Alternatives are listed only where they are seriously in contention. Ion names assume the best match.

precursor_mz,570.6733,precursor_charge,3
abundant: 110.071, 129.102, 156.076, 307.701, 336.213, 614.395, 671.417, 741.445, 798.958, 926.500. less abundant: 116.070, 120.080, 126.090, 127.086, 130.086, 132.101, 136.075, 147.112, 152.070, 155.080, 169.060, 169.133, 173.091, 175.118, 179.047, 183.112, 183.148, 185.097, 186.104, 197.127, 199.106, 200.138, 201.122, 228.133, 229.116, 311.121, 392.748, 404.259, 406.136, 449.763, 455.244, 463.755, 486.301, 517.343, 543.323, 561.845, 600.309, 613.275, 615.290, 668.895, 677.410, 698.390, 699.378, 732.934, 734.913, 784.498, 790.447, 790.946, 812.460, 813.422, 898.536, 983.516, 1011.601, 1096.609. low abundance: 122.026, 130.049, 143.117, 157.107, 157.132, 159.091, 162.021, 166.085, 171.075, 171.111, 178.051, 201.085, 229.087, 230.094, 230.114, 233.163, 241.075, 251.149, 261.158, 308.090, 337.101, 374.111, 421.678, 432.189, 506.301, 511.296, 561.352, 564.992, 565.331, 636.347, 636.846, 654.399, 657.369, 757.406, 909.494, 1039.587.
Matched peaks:
- 147.112: y1
- 404.259: y3
- 517.343: y4
- 614.395: y5
- 307.701: y5^2+
- 671.417: y6
- 336.213: y6^2+
- 784.498: y7
- 392.748: y7^2+
- 898.536: y8
- 677.410: y12^2+
- 741.445: y13^2+
- 798.958: y14^2+
- 229.116: b2
- 600.309: b5
- 699.378: b6
- 812.460: b7
- 926.500: b8
- 463.755: b8^2+
- 1039.587: b9
- 1096.609: b10
- 129.102: y1-H2O
- 130.086: y1-NH3
- 654.399: y6-NH3
- 668.895: y12-NH3^2+
- 732.934: y13-NH3^2+
- 790.447: y14-NH3^2+
- 455.244: b8-NH3^2+
- 511.296: b9-H2O^2+
- 201.122: a2
- 564.992: precursor-NH3^3+
- 127.086: internal GP-CO
- 143.117: internal LG-CO
- 155.080: internal GP
- 171.111: internal LG
- 200.138: internal LN-CO
- 228.133: internal LN
- 565.331: precursor-NH3^3+ M+1
- 790.946: y14-NH3^2+ M+1
Best candidate: IDQSRVLNLGPITRK
Estimated confidence: high, 99%
Modified residues: none; Chemical formula: C74H132N24O22; Calculated mass: 1708.9948 Da; Mass error: +1.9 ppm; Matched intensity: 55%; Cleavages seen: 12 of 14; Source protein: Uromodulin (UMOD, P07911); Measured neutral mass: 1708.998 Da

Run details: Organism of origin: Homo sapiens. Recorded for this sample: material: urine; clinical group: healthy; extract: endogenous peptide fraction (ultrafiltrate); fraction: fraction 7-9; method: LC-MS/MS, Q Exactive. The peptide ions were fragmented by HCD.